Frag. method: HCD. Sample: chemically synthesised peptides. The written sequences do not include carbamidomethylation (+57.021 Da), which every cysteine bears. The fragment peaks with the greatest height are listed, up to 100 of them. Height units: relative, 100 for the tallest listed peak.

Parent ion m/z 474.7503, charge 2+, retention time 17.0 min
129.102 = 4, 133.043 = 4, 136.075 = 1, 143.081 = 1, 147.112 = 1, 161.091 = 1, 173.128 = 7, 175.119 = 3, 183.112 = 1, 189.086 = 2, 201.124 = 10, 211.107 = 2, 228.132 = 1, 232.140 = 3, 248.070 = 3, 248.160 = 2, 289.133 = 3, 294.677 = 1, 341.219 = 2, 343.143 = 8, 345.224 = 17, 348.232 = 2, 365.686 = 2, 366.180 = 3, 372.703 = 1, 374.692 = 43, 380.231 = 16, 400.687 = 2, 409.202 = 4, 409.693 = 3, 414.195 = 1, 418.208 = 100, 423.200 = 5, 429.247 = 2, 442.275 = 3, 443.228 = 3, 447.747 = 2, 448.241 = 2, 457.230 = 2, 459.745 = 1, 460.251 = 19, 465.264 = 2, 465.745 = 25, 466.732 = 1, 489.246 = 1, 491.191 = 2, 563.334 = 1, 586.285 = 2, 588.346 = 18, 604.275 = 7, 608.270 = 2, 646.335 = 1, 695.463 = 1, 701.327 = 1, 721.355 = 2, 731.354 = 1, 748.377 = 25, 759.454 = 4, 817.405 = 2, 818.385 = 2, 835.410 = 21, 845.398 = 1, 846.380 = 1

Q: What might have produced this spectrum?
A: ISCKDLGR
How sure: secure
Also possible: -

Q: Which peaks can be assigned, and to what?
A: y1 = 175.12, y2 = 232.14, y3 = 345.22, y4 = 460.25, y5 = 588.35, y5++ = 294.68, y6 = 748.38, y6++ = 374.69, y7 = 835.41, y7++ = 418.21, b2 = 201.12, b4 = 489.25, b5 = 604.28, y4-NH3 = 443.23, y6-NH3 = 731.35, y6-H2O++ = 365.69, y6-NH3++ = 366.18, y7-H2O = 817.41, y7-NH3 = 818.39, y7-H2O++ = 409.20, y7-NH3++ = 409.69, b2-H2O = 183.11, b3-H2O = 343.14, a2 = 173.13, p-H2O++ = 465.75, int SC = 248.07, int CK = 289.13, int SCKD = 491.19, immonium C(cam) = 133.04

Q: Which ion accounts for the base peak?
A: Peak at m/z 418.208, assigned y7++: the last 7 residues (SCKDLGR), charge 2+.